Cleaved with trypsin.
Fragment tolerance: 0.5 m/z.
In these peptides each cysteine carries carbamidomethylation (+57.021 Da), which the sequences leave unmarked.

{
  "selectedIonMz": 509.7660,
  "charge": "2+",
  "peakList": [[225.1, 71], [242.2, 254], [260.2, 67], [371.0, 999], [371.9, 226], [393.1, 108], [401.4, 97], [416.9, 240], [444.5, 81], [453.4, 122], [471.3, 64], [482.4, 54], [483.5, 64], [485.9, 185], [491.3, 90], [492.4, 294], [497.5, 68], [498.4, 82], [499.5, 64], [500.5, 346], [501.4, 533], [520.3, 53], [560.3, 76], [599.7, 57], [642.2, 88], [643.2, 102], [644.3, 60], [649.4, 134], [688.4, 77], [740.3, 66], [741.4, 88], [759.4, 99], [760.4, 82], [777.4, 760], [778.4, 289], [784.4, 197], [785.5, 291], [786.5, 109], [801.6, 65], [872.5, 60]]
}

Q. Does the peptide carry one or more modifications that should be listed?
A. No, none to report.

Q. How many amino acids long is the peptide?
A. It contains 8 residues.

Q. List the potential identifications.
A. LQQEMEIK (0.99)

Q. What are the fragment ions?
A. 777.4 is y6, 500.5 is prec-18^2, 778.4 is y6 13C, 242.2 is b2, 649.4 is y5, 453.4 is y7^2, 759.4 is b6, 741.4 is b6-18, 225.1 is b2-17, 260.2 is y2, 471.3 is a4, 872.5 is b7, 482.4 is b4-17, 520.3 is y4

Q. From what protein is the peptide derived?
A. FAS-associated factor 1 (A0A8W8LCC6), residues 559 to 566 (other genes whose proteins hold it: 4).

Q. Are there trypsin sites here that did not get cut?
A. No missed sites.

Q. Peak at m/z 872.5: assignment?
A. At m/z 872.5 the ion is b7, which denotes the first 7 residues (LQQEMEI), charge 1+.